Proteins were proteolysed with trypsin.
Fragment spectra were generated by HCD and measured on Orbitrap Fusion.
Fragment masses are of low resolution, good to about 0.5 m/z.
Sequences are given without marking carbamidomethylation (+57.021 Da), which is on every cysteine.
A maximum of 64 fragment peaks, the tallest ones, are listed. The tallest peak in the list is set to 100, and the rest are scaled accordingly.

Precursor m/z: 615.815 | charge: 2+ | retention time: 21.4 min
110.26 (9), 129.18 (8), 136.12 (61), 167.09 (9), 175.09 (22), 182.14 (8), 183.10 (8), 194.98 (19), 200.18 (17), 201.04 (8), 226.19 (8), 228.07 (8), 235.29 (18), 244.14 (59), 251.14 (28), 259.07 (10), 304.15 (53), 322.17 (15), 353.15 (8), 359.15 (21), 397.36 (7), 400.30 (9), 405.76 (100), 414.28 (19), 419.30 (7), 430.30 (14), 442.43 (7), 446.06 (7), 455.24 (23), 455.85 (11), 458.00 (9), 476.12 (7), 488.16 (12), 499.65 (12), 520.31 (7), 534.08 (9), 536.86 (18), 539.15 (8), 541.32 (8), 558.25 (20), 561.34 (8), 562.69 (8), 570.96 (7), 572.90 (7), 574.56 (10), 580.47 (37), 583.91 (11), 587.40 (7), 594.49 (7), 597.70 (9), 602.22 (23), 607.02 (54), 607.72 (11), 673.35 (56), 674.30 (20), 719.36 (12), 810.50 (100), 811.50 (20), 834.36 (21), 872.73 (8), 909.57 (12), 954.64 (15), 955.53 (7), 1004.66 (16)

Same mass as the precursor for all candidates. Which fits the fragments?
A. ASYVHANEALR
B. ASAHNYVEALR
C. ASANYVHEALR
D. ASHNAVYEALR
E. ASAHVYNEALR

Candidate A: ASYVHANEALR.

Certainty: 99%
Interpreted peaks: 175.09 (y1), 359.15 (y3), 488.16 (y4), 602.22 (y5), 673.35 (y6), 810.50 (y7), 405.76 (y7^2+), 909.57 (y8), 455.24 (y8^2+), 536.86 (y9^2+), 580.47 (y10^2+), 322.17 (b3), 558.25 (b5), 304.15 (b3-18), 541.32 (b5-17), 607.02 (prec-18^2+), 136.12 (imm. Y), 674.30 (y6 13C), 811.50 (y7 13C)